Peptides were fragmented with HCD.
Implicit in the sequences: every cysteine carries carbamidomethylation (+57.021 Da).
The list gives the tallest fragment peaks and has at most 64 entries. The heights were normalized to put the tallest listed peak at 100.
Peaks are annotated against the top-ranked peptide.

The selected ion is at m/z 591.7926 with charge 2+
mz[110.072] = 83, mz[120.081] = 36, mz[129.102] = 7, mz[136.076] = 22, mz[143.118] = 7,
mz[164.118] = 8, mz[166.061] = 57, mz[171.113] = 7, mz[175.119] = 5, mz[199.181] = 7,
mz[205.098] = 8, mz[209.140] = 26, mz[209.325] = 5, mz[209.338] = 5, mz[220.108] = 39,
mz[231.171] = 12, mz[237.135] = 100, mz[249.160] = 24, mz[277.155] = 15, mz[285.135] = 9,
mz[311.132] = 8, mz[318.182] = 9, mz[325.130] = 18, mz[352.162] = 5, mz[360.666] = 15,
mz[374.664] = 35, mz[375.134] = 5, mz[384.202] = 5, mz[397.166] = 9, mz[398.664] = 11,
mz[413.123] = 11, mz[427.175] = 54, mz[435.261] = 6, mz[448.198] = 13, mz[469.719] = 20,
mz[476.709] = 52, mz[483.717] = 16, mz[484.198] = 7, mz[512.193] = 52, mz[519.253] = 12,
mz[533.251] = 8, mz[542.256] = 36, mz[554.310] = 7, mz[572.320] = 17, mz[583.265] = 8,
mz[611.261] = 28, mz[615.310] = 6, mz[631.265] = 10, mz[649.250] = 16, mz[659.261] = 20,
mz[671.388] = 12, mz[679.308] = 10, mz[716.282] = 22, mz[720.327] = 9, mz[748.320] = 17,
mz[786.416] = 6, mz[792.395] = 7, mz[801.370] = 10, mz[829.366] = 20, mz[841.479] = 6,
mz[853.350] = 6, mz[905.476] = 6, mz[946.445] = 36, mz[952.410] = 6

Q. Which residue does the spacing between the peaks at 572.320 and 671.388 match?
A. The spacing of 99.068 matches valine (V), whose residue mass is 99.068.

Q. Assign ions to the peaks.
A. 231.171 y2 +LV; 435.261 y4 +FG; 572.320 y5 +H; 671.388 y6 +V; 786.416 y7 +D; 946.445 y8 +C; 542.256 y9^2 +H; 237.135 b2 +VH; 397.166 b3 +C; 512.193 b4 +D; 611.261 b5 +V; 748.320 b6 +H; 374.664 b6^2; 448.198 b7^2 +F; 952.410 b8 +G; 476.709 b8^2; 533.251 b9^2 +L; 209.140 a2; 484.198 a4; 583.265 a5; 720.327 a6; 143.118 internal GL-28; 171.113 internal GL; 205.098 internal FG; 285.135 internal HF; 318.182 internal FGL; 352.162 internal DVH; 375.134 internal CDV; 384.202 internal VHF; 413.123 internal HCD; 110.072 imm. H; 120.081 imm. F

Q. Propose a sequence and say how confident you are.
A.
- VHCDVHFGLV (0.99)

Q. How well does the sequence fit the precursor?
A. Theory gives m/z 591.7899; the error is then +4.6 ppm.